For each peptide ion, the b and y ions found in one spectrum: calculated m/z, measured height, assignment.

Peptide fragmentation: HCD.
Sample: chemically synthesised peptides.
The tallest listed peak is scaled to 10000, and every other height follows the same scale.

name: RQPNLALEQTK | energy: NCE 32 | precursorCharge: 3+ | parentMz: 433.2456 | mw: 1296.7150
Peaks
147.1128 = 1300 <y1>
248.1605 = 1899 <y2>
248.6350 = 1801 <b4 2+>
285.1670 = 3999 <b2>
305.1770 = 1000 <b5 2+>
309.6765 = 400 <y5 2+>
376.2191 = 1400 <y3>
496.2627 = 10000 <b4>
505.2617 = 3301 <y4>
609.3467 = 5098 <b5>
618.3457 = 6602 <y5>
680.3839 = 1600 <b6>
689.3828 = 3101 <y6>
802.4669 = 400 <y7>

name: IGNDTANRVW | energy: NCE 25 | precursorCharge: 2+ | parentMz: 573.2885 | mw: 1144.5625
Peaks
171.1128 = 3215 <b2>
205.0972 = 7500 <y1>
285.1557 = 2500 <b3>
304.1656 = 2142 <y2>
400.1827 = 5000 <b4>
421.7094 = 2500 <b8 2+>
460.2667 = 1786 <y3>
471.2436 = 3928 <b9 2+>
488.2358 = 2142 <y8 2+>
501.2303 = 1071 <b5>
516.7465 = 1071 <y9 2+>
572.2675 = 357 <b6>
574.3096 = 5000 <y4>
645.3467 = 8569 <y5>
746.3944 = 8213 <y6>
842.4115 = 2142 <b8>
861.4213 = 4644 <y7>
941.4799 = 5000 <b9>
975.4643 = 3572 <y8>
1032.4857 = 10000 <y9>

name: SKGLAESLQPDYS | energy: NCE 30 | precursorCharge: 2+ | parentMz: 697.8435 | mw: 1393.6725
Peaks
106.0499 = 400 <y1>
216.1343 = 600 <b2>
269.1132 = 3601 <y2>
384.1401 = 200 <y3>
386.2398 = 600 <b4>
457.2769 = 900 <b5>
457.7507 = 600 <b9 2+>
481.1929 = 9302 <y4>
563.7906 = 500 <b11 2+>
586.3195 = 2000 <b6>
609.2515 = 600 <y5>
645.3223 = 600 <b12 2+>
673.3515 = 1400 <b7>
786.4356 = 2000 <b8>
914.4942 = 10000 <b9>
1126.5739 = 3201 <b11>

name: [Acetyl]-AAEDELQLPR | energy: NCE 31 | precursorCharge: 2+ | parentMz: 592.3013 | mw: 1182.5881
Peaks
175.1190 = 1700 <y1>
185.0921 = 3701 <b2>
272.1717 = 10000 <y2>
314.1347 = 2100 <b3>
385.2558 = 6499 <y3>
429.1616 = 1801 <b4>
513.3143 = 5698 <y4>
535.7775 = 300 <y9 2+>
558.2042 = 3401 <b5>
626.3984 = 4700 <y5>
671.2883 = 1100 <b6>
755.4410 = 3501 <y6>
870.4680 = 9102 <y7>
912.4309 = 300 <b8>
999.5106 = 1899 <y8>
1070.5476 = 300 <y9>

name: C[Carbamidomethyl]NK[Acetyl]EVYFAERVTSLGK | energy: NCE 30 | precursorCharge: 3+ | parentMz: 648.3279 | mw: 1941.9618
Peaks
147.1128 = 1700 <y1>
204.1343 = 2400 <y2>
275.0808 = 1600 <b2>
317.2183 = 700 <y3>
380.7374 = 200 <y7 2+>
404.2504 = 700 <y4>
445.1864 = 3201 <b3>
445.2587 = 300 <y8 2+>
480.7773 = 1100 <y9 2+>
505.2980 = 300 <y5>
554.3115 = 2400 <y10 2+>
574.2290 = 1200 <b4>
635.8431 = 7998 <y11 2+>
670.3086 = 200 <b10 2+>
673.2974 = 600 <b5>
685.3774 = 7900 <y12 2+>
749.8986 = 10000 <y13 2+>
834.9514 = 8599 <y14 2+>
836.3607 = 200 <b6>
889.5101 = 200 <y8>
891.9729 = 2800 <y15 2+>
960.5472 = 1000 <y9>
1107.6157 = 1000 <y10>
1270.6790 = 700 <y11>

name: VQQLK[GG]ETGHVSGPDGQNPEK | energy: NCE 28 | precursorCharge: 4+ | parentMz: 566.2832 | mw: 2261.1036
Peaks
147.1128 = 3101 <y1>
187.1077 = 700 <y3 2+>
228.1343 = 6802 <b2>
276.1554 = 900 <y2>
356.1928 = 4500 <b3>
373.2082 = 10000 <y3>
442.7090 = 2800 <y8 2+>
460.2406 = 900 <b12 3+>
469.2769 = 1300 <b4>
471.2198 = 1600 <y9 2+>
487.2511 = 8398 <y4>
530.9339 = 1899 <b14 3+>
549.9410 = 2900 <b15 3+>
568.2964 = 2000 <b9 2+>
598.6186 = 2300 <y16 3+>
615.3097 = 1500 <y5>
617.8306 = 1700 <b10 2+>
636.3133 = 1700 <y17 3+>
661.3466 = 2300 <b11 2+>
672.3311 = 7998 <y6>
689.8573 = 6001 <b12 2+>
711.8340 = 2000 <y14 2+>
776.3553 = 3601 <y15 2+>
787.3581 = 6401 <y7>
795.8972 = 2200 <b14 2+>
824.4079 = 3401 <b15 2+>
884.4108 = 1200 <y8>
888.4372 = 1500 <b16 2+>
941.4323 = 2300 <y9>
945.4587 = 1500 <b17 2+>
1028.4644 = 2300 <y10>

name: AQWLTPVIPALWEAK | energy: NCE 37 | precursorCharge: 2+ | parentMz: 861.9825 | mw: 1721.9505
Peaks
147.1128 = 500 <y1>
200.1030 = 9800 <b2>
218.1499 = 1400 <y2>
347.1925 = 1100 <y3>
386.1823 = 4800 <b3>
499.2664 = 800 <b4>
533.2719 = 2800 <y4>
600.3140 = 400 <b5>
646.3559 = 1600 <y5>
717.3930 = 400 <y6>
796.4352 = 400 <b7>
814.4457 = 10000 <y7>
927.5298 = 1801 <y8>
1026.5983 = 200 <y9>
1123.6510 = 3501 <y10>
1224.6987 = 1100 <y11>
1337.7827 = 300 <y12>